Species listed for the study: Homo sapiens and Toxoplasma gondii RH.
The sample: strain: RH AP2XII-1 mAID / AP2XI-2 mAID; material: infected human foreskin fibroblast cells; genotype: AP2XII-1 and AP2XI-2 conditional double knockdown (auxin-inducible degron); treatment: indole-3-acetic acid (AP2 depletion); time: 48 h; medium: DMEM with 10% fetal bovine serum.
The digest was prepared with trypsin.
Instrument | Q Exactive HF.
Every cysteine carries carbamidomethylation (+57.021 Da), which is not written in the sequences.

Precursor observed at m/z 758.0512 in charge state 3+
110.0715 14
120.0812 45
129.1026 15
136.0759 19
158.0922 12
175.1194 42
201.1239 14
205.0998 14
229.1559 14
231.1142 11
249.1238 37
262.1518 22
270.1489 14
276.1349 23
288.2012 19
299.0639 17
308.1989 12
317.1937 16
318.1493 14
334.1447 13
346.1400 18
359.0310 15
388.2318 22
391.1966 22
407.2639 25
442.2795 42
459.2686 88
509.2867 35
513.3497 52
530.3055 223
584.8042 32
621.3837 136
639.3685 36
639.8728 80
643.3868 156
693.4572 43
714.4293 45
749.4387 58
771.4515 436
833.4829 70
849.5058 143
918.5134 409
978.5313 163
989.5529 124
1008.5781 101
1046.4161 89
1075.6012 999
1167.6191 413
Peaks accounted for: 120.0812 -> Imm-F, 158.0922 -> y1-NH3, 175.1194 -> y1, 249.1238 -> a2, 276.1349 -> AFG internal, 317.1937 -> y3, 346.1400 -> b3-H2O, 388.2318 -> y4, 459.2686 -> y5, 530.3055 -> y6, 643.3868 -> y7, 714.4293 -> y8, 771.4515 -> y9, 918.5134 -> y10, 989.5529 -> y11
Peptide: EFSSSVFQQGVSAFGALAAAAAR (highly likely)
Modifications: none
Calculated monoisotopic mass: 2271.1284 Da
Cleavages seen: 10 of 22